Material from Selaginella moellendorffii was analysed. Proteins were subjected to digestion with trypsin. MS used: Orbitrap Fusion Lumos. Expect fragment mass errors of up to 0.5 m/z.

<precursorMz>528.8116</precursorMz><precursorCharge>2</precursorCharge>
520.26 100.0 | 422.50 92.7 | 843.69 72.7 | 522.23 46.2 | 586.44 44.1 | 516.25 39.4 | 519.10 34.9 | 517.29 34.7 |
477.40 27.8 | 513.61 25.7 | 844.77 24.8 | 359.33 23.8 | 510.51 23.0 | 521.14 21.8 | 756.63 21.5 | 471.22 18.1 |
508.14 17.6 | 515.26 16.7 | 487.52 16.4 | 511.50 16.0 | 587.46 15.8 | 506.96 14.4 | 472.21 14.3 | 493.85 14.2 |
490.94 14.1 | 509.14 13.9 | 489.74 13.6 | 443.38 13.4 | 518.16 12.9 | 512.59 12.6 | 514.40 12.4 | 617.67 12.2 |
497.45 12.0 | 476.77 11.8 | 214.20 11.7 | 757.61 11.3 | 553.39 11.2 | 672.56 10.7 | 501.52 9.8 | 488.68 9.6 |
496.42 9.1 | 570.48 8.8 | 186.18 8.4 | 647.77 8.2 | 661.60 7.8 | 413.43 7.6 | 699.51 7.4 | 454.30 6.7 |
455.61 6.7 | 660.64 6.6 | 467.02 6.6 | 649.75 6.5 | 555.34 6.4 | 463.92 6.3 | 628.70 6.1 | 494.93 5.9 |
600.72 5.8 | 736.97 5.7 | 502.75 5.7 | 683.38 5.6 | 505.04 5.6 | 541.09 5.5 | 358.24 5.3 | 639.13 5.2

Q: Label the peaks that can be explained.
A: a2 186.18; b2 214.20; b4 358.24; y3 359.33; y8^2 422.50; b5-NH3 454.30; b5 471.22; y4 487.52; parent-H2O^2 520.26; b6-NH3 553.39; b6 570.48; y5 586.44; y5 13C 587.46; y6 699.51; y7 756.63; y7 13C 757.61; y8 843.69; y8 13C 844.77

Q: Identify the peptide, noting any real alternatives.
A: NVSGIVKPSR (confidence 99%)